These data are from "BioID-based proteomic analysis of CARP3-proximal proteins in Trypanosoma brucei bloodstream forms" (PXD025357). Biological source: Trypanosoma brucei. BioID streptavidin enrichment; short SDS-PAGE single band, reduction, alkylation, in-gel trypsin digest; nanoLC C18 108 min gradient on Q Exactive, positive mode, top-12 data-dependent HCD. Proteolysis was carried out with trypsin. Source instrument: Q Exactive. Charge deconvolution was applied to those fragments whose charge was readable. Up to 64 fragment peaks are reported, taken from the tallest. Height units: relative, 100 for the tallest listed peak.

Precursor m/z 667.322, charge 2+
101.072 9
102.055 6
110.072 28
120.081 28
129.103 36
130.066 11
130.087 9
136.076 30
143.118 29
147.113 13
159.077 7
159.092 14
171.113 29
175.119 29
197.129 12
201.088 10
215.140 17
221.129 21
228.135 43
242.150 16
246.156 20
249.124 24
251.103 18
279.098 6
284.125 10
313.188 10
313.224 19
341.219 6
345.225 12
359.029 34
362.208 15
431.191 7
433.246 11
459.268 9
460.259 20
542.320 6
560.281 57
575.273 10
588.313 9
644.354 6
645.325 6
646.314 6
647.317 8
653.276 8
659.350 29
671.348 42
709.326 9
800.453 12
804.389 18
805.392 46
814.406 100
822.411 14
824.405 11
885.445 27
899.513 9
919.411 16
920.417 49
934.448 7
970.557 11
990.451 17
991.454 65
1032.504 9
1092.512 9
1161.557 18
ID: EATFAPEGEVQR - high, 98%
Formula: C57H88N16O21 | Calculated monoisotopic mass: 1332.6310 Da | Intensity explained: 19% | Backbone bonds with an ion: 6 of 11 | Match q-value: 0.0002 | Protein match: Uncharacterized protein (Tb07.8P12.730, Q57U03) | Protein positions: 283-294 | Protein's organism: Trypanosoma brucei | Precursor neutral mass: 1332.629 Da | Residues whose order the peaks leave open: E1-A2, P6-E7, G8-Q11
What each peak is:
mz,ion
101.072,immonium Q
102.055,a1
120.081,immonium F
175.119,y1
201.088,b2
284.125,b3-H2O
431.191,b4-H2O
588.313,y5
814.406,y7
885.445,y8
1032.504,y9